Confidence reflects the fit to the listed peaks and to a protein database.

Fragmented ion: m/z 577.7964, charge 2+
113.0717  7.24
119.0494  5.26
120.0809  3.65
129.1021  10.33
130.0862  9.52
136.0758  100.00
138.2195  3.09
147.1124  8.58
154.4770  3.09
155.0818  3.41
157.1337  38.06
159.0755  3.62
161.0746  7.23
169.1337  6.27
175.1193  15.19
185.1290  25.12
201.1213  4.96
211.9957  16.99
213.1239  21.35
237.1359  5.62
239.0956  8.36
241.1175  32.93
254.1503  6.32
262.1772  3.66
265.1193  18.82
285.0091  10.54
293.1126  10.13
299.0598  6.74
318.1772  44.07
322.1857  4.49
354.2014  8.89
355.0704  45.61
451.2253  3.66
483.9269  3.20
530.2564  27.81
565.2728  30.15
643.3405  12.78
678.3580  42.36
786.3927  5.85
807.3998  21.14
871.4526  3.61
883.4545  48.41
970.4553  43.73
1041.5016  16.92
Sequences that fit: no reliable match
Precursor neutral mass: 1153.578 Da

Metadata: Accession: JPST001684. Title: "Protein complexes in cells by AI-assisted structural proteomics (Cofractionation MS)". Organism(s): Bacillus subtilis subsp. subtilis str. 168. Sample details: strain: 168. Protein cleavage by trypsin. Instrument: Q Exactive.